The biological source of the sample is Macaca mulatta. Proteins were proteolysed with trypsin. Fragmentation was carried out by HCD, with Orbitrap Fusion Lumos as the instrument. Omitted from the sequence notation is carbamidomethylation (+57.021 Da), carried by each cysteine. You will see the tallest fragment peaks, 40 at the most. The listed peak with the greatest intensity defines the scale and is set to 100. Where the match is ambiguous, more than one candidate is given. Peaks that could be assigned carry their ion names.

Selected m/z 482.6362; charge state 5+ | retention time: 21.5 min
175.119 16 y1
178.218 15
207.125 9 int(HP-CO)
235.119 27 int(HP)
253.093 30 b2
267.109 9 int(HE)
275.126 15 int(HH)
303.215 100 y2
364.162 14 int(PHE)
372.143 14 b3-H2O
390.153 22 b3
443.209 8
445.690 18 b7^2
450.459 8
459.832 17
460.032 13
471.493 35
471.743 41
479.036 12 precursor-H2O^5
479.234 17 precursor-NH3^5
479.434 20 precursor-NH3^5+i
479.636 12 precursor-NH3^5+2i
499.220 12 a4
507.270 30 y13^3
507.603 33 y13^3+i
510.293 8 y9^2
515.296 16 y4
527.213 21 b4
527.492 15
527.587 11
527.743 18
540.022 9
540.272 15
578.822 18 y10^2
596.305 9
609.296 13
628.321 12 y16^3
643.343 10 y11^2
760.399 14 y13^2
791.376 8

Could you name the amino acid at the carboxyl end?
Arginine (R)

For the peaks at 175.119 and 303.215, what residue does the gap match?
With a residue mass of 128.095, lysine (K) matches the gap of 128.096.

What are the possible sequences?
DHHHPHEPHEHGRPPPPDKR [0.99]